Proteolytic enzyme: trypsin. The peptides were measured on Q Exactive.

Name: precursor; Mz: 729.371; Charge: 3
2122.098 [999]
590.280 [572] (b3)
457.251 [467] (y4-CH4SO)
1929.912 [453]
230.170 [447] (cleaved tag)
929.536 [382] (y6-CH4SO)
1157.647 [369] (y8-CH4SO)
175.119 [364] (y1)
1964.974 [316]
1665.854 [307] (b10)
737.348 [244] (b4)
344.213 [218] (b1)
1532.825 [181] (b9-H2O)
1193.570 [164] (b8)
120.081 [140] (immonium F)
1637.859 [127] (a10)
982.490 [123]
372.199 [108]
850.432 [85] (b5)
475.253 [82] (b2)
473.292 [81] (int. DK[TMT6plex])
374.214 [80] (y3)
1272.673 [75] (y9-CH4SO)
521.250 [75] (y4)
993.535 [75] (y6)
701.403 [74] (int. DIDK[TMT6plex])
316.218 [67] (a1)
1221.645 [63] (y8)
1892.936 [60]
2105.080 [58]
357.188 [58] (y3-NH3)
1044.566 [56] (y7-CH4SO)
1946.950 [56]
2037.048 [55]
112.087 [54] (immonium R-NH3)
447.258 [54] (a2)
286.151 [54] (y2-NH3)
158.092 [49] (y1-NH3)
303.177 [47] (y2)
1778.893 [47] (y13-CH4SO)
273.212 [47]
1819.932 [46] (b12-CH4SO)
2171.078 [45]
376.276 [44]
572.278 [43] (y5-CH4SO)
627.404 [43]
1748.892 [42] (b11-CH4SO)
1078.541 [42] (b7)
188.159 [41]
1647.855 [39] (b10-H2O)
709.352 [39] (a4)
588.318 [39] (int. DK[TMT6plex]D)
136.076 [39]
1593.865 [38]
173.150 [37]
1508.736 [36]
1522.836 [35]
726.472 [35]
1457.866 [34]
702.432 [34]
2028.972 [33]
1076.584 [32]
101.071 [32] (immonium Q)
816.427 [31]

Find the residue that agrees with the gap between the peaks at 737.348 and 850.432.
Between the peaks lies a gap of 113.084, matching leucine or isoleucine (L/I), for which the residue mass is 113.084.

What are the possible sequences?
{"[TMT6plex]-NMDFLDIDK[TMT6plex]DM[Oxidation]AQR": "firm, 99%"}

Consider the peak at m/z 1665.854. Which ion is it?
The signal at m/z 1665.854 is annotated b10: the first 10 residues (NMDFLDIDKD), charge 1+.